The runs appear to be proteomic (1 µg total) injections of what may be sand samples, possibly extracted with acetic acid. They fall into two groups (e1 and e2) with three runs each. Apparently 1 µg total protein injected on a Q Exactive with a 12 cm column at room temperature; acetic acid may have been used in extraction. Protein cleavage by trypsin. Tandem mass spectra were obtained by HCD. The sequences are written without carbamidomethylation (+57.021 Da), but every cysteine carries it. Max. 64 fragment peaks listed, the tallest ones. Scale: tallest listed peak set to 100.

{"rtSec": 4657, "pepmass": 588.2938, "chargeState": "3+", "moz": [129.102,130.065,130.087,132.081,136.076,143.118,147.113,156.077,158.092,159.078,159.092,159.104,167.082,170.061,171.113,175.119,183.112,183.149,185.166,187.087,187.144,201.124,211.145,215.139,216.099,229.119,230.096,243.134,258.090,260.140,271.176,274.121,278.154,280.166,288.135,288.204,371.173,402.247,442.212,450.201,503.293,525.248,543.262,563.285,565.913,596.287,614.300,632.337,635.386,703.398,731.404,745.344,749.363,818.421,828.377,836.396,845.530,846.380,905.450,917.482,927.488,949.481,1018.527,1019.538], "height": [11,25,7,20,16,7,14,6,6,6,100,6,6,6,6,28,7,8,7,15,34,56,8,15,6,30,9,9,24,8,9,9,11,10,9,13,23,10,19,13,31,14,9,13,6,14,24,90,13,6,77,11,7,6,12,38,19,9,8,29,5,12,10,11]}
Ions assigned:
175.119	y1
288.204	y2
402.247	y3
503.293	y4
632.337	y5
731.404	y6
917.482	y7
1018.527	y8
258.090	b2
371.173	b3
442.212	b4
543.262	b5
614.300	b6
745.344	b7
846.380	b8
158.092	y1-NH3
271.176	y2-NH3
525.248	b5-H2O
596.287	b6-H2O
828.377	b8-H2O
230.096	a2
201.124	internal VE-CO
216.099	internal TN
229.119	internal VE
260.140	internal TW-CO
274.121	internal CL
288.135	internal TW
159.092	W immonium
1019.538	y8 isotope
Possible peptides:
#1 PCLATAMTWVETNLR (confidence 0.99)
PTMs: only the fixed ones; Mass error: +3.0 ppm; Share of listed intensity explained: 63%; Cleavages seen: 13 of 14; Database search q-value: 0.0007; Residues whose order the peaks leave open: P1-C2